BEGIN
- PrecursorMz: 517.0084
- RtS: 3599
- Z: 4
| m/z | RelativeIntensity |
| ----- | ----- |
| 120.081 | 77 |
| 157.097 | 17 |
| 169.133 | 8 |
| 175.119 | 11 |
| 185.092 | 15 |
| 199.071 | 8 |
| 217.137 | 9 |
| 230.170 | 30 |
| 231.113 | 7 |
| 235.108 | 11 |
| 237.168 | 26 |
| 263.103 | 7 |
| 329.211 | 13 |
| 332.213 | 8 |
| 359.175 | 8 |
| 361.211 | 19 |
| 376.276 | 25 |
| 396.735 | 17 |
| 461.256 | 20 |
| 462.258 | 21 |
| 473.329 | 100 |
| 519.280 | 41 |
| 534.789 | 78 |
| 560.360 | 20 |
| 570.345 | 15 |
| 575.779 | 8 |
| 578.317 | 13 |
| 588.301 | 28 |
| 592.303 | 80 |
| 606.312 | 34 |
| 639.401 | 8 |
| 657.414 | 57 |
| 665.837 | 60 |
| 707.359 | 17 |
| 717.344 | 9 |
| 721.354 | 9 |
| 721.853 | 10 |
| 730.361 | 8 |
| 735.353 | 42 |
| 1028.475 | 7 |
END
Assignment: [TMT6plex]-MTGSEFDFEEMK[TMT6plex]R (prob. 99%)
Modifications: a TMT 6/10/11-plex tag on the N-terminus and a TMT 6/10/11-plex tag on K12
Chemical formula: C84[13C]8H143N19[15N]2O28S2
Calculated monoisotopic mass: 2064.0062 Da
Precursor error: -0.8 ppm
Matched intensity: 65%
Bond coverage: 11 of 12
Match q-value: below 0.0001
Order not shown by the fragments: M11-K12
Peak identities: 120.081 -> immonium F, 175.119 -> y_1, 230.170 -> intact tag, 235.108 -> internal-FD-CO, 263.103 -> internal-FD, 332.213 -> y_3++, 361.211 -> b_1, 396.735 -> y_4++, 461.256 -> y_5++, 462.258 -> b_2, 519.280 -> b_3, 534.789 -> y_6++, 578.317 -> a_4, 588.301 -> b_4-H2O, 592.303 -> y_7++, 606.312 -> b_4, 665.837 -> y_8++, 707.359 -> a_5, 717.344 -> b_5-H2O, 721.354 -> y_9-H2O++, 721.853 -> y_9-H2O++ isotope, 730.361 -> y_9++, 735.353 -> b_5

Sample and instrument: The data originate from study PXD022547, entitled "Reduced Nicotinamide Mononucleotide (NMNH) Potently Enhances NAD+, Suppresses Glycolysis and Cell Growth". Origin (species): Homo sapiens. Sample details: material: cultured cells. Digest: trypsin. Fragmentation by HCD; spectra measured on Orbitrap Fusion Lumos.